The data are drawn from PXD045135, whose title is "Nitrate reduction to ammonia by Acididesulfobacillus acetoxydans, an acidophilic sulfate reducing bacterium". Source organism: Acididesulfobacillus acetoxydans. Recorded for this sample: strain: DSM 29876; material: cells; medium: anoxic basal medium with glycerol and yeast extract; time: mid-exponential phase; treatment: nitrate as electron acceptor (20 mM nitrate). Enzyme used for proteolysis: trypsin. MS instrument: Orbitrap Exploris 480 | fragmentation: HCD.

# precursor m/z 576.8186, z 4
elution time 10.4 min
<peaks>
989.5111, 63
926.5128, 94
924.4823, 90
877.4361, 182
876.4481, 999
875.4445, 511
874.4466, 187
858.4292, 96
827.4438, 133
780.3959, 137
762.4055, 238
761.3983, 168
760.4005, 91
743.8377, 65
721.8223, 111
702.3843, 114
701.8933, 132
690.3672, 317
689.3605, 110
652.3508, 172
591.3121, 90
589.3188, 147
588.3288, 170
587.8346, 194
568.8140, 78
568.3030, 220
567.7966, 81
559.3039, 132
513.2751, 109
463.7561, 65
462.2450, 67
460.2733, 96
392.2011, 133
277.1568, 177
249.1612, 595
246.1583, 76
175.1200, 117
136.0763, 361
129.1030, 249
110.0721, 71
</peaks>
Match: VTKEETTIVEGSGQTAEIKKR
Reliability: 0.60
Neutral mass: 2303.245 Da
Peak annotations: 175.1200 = y1, 587.8346 = y11^2+, 652.3508 = y12^2+, 701.8933 = y13^2+